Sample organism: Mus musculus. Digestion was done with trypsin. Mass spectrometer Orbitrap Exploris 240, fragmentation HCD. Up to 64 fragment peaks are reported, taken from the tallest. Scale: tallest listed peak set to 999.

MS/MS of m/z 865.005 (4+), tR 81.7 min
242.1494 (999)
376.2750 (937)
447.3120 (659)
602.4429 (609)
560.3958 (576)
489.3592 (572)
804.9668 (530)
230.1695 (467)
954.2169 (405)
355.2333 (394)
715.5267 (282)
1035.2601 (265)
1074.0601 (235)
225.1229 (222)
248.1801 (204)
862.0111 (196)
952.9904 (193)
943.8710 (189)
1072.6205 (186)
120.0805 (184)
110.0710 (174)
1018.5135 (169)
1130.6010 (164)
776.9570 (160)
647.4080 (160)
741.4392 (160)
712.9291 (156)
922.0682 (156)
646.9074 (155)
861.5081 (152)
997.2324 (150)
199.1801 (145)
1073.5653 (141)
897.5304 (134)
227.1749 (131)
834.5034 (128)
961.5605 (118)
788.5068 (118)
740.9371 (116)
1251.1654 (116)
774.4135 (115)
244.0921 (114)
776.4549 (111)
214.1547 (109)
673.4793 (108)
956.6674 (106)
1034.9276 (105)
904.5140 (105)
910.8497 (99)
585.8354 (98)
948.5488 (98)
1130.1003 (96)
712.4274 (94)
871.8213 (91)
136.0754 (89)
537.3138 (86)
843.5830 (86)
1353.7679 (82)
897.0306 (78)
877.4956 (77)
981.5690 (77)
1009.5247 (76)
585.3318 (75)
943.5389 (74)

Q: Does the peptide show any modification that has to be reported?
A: Yes. What should be reported: a TMT 6/10/11-plex tag on K9, a TMT 6/10/11-plex tag on K13 and a TMT 6/10/11-plex tag on K23.

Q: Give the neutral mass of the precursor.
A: From (m/z − 1.00728) × 4 we get 3455.991 Da.

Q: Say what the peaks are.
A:
y1 +K(+229.16): 376.28
y2 +I: 489.36
y3 +L: 602.44
y4 +I: 715.53
y5 +Q: 843.58
y6 +L: 956.67
y12 2+: 922.07
y14 2+ +WD: 1072.62
y15 3+ +K(+229.16): 834.50
y18 3+ +PFD: 954.22
y19 3+ +E: 997.23
y20 3+ +L: 1034.93
b2 +LQ: 242.15
b3 +L: 355.23
b17 2+: 1251.17
b2-NH3: 225.12
a2: 214.15
internal-LL-CO: 199.18
internal-LL: 227.17
internal-PFDK(+229.16)WD: 1018.51
imm F: 120.08
cleaved tag: 230.17
y20 3+ isotope: 1035.26

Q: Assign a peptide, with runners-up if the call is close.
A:
  LQLLEPFDK(+229.16)WDGK(+229.16)DLEDLQILIK(+229.16) - 99%

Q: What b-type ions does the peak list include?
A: b2, b3 and b17.

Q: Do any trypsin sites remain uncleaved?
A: Yes; the enzyme missed 2, after K9 and K13.

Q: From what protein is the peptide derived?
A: Aconitate hydratase, mitochondrial (Aco2, Q99KI0), residues 565 to 587.

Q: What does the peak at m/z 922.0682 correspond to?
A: mz=922.0682; ion=y12 2+; description=the last 12 residues (GKDLEDLQILIK), charge 2+